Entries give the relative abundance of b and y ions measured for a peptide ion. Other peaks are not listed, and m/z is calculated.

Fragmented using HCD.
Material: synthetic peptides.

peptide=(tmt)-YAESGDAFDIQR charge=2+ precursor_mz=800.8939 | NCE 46
> 175.119 1.00 = y1
> 303.178 0.18 = y2
> 393.234 0.62 = b1
> 416.262 0.75 = y3
> 464.271 0.33 = b2
> 531.289 0.05 = y4
> 593.313 0.34 = b3
> 678.357 0.02 = y5
> 680.345 0.11 = b4
> 737.367 0.08 = b5
> 749.394 0.22 = y6
> 852.394 0.72 = b6
> 864.421 0.01 = y7
> 921.442 0.01 = y8
> 923.431 0.14 = b7
> 1008.474 0.03 = y9
> 1070.499 0.02 = b8
> 1185.526 0.05 = b9
> 1208.554 0.02 = y11

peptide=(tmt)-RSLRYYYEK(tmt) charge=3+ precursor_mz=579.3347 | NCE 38
> 371.748 0.43 = b4^2
> 376.276 1.00 = y1
> 386.271 0.27 = b1
> 505.318 0.80 = y2
> 668.382 0.68 = y3
> 675.866 0.56 = y8^2
> 680.864 0.53 = b8^2
> 831.445 0.40 = y4
> 994.508 0.39 = y5

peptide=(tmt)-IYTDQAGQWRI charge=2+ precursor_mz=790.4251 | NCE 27
> 288.203 0.03 = y2
> 343.254 0.55 = b1
> 474.282 0.05 = y3
> 506.318 0.14 = b2
> 607.365 0.06 = b3
> 659.362 0.05 = y5
> 722.392 1.00 = b4
> 724.878 0.33 = b10^2
> 730.399 0.07 = y6
> 850.451 0.10 = b5
> 858.458 0.87 = y7
> 921.488 0.10 = b6
> 973.485 0.08 = y8
> 978.509 0.04 = b7
> 1074.533 0.10 = y9
> 1106.568 0.14 = b8
> 1237.596 0.36 = y10

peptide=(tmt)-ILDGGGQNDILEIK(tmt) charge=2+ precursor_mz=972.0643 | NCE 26
> 343.254 0.29 = b1
> 376.276 0.29 = y1
> 456.338 0.29 = b2
> 489.360 0.29 = y2
> 571.365 1.00 = b3
> 618.402 0.14 = y3
> 844.570 0.29 = y5
> 1099.558 0.29 = b9
> 1372.763 0.57 = y11

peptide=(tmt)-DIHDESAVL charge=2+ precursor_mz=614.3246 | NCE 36
> 132.102 0.01 = y1
> 231.170 0.07 = y2
> 345.197 0.15 = b1
> 355.687 0.64 = b4^2
> 420.208 0.73 = b5^2
> 458.281 0.18 = b2
> 463.724 1.00 = b6^2
> 499.243 0.30 = b7^2
> 548.777 0.01 = b8^2
> 595.340 0.19 = b3
> 710.367 0.11 = b4
> 839.410 0.04 = b5
> 926.442 0.04 = b6
> 997.479 0.04 = b7

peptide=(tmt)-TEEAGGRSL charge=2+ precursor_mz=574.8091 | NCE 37
> 132.102 0.14 = y1
> 219.134 0.41 = y2
> 331.218 0.23 = b1
> 432.257 0.09 = y4
> 460.260 0.32 = b2
> 465.746 1.00 = b7^2
> 489.278 0.09 = y5
> 509.262 0.32 = b8^2
> 560.315 0.59 = y6
> 589.303 0.64 = b3
> 660.340 0.36 = b4
> 689.358 0.32 = y7
> 717.362 0.36 = b5
> 774.383 0.32 = b6
> 818.400 0.27 = y8

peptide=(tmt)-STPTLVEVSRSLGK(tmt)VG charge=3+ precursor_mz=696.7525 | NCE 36
> 317.202 0.40 = b1
> 418.250 0.48 = b2
> 532.366 0.13 = y3
> 566.356 0.72 = y9^2
> 589.387 0.46 = y4
> 616.350 0.27 = b4
> 650.377 0.30 = b10^2
> 702.471 0.13 = y5
> 729.434 0.67 = b5
> 787.477 0.13 = y13^2
> 789.503 0.44 = y6
> 828.503 0.40 = b6
> 836.004 1.00 = y14^2
> 886.528 0.27 = y15^2
> 957.545 0.95 = b7

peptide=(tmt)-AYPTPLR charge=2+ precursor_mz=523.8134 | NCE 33
> 175.119 1.00 = y1
> 288.203 0.01 = y2
> 301.207 0.39 = b1
> 385.256 0.07 = y3
> 464.271 0.50 = b2
> 486.303 0.02 = y4
> 561.323 0.03 = b3
> 583.356 0.23 = y5
> 662.371 0.37 = b4
> 746.420 0.12 = y6
> 759.424 0.01 = b5
> 872.508 0.14 = b6

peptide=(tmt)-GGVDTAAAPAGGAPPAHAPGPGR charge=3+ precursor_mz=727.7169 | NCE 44
> 175.119 0.13 = y1
> 287.192 0.10 = b1
> 329.193 0.05 = y3
> 344.213 0.10 = b2
> 346.185 0.06 = y7^2
> 381.704 0.03 = y8^2
> 386.215 0.08 = y4
> 430.230 0.06 = y9^2
> 443.282 0.25 = b3
> 478.757 0.18 = y10^2
> 483.267 0.66 = y5
> 554.305 0.27 = y6
> 558.308 0.83 = b4
> 659.356 0.72 = b5
> 691.363 0.17 = y7
> 730.393 1.00 = b6
> 762.401 0.13 = y8
> 801.430 0.69 = b7
> 859.453 0.34 = y9
> 872.468 0.41 = b8
> 956.506 0.43 = y10
> 1027.543 0.05 = y11
> 1084.565 0.04 = y12
> 1141.586 0.11 = y13
> 1212.623 0.09 = y14
> 1309.676 0.15 = y15